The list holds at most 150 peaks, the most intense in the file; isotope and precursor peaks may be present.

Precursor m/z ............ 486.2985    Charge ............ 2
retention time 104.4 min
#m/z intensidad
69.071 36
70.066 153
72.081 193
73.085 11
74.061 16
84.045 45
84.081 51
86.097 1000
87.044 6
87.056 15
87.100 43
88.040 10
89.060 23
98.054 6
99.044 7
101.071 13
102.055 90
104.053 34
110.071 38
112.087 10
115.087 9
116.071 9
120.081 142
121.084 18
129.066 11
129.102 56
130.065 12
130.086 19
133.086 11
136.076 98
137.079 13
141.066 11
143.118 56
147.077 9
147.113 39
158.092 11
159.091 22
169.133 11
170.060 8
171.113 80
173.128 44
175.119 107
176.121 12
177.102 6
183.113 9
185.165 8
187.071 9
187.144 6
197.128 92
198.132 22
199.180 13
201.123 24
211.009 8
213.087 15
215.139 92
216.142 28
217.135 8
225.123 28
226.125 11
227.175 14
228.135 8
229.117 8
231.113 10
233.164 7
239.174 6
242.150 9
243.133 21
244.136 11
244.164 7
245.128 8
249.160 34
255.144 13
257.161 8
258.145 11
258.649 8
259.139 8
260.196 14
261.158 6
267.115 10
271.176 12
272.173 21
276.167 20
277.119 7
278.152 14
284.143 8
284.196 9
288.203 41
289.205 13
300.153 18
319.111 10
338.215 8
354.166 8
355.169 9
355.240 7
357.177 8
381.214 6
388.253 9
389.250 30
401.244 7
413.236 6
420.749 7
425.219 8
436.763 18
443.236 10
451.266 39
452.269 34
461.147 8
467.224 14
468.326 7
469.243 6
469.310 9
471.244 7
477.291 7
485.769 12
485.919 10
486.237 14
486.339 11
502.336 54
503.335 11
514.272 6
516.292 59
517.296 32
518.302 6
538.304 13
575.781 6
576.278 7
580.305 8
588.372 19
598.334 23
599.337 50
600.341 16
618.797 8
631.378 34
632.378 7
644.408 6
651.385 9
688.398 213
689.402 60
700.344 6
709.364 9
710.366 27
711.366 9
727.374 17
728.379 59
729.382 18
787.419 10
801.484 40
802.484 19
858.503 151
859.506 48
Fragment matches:
  175.119 y1+ +R
  276.167 y2+ +T
  389.250 y3+ +I
  502.336 y4+ +L
  631.378 y5+ +E
  688.398 y6+ +G
  801.484 y7+ +I
  401.244 y7++
  858.503 y8+ +G
  171.113 b2+ +IG
  284.196 b3+ +I
  158.092 y1-NH3+
  259.139 y2-NH3+
  420.749 y8-H2O++
  143.118 a2+
  477.291 precursor-H2O++
  187.071 internal GE
  187.144 internal IT-CO
  197.128 internal IT-H2O
  199.180 internal LI-CO
  215.139 internal IT
  225.123 internal EL-H2O
  227.175 internal LI
  228.135 internal GIG
  243.133 internal EL
  300.153 internal IGE
  357.177 internal GIGE
  413.236 internal IGEL
  74.061 immonium T
  84.045 immonium E-H2O
  86.097 immonium L/I
  102.055 immonium E
  112.087 immonium R-NH3
  87.100 immonium L/I 13C
  176.121 y1+ 13C
  198.132 internal IT-H2O 13C
  216.142 internal IT 13C
  503.335 y4+ 13C
  632.378 y5+ 13C
  689.402 y6+ 13C
  802.484 y7+ 13C
  859.506 y8+ 13C
Peptide candidates:
  IGIGELITR (0.99)
PTMs: none
Formula: C43H78N12O13
Precursor mass error: +1.4 ppm
Precursor neutral mass: 970.582 Da

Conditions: Organisms in this study: Homo sapiens and Mus musculus. Enzyme: trypsin. These spectra were measured on Q Exactive.